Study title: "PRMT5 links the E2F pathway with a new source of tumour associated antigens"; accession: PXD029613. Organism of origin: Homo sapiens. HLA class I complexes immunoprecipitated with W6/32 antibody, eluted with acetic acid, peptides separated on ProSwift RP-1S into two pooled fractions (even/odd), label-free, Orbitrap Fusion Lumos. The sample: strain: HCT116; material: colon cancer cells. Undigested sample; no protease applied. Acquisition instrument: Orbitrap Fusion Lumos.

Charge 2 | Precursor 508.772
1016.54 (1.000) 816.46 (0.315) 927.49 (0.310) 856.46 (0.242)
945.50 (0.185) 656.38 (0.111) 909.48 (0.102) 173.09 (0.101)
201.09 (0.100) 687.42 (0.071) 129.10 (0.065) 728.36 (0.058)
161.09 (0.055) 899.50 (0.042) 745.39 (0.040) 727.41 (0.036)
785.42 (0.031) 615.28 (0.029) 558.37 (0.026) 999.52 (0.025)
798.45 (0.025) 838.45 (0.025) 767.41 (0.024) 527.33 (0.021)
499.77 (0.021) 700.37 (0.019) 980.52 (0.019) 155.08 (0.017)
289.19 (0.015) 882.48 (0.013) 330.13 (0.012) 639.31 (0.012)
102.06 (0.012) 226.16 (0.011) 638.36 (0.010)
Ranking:
1. AEEERLKAA | 0.99
PTMs: none | Elemental formula: C42H73N13O16 | Theoretical neutral mass: 1015.5298 Da | Explained intensity: 87% | Protein: Protein Spindly (SPDL1, Q96EA4) | Location: 16-24 | Protein's organism: Homo sapiens
Labelled peaks:
y2	161.09
y3	289.19
y5	558.37
y6	687.42
y7	816.46
y8	945.50
b2	201.09
b3	330.13
b5	615.28
b6	728.36
b7	856.46
b8	927.49
y7-H2O	798.45
b7-H2O	838.45
b8-H2O	909.48
a2	173.09
a6	700.37
a8	899.50
prec-H2O++	499.77
prec	1016.54
int. ERLK	527.33
immonium E	102.06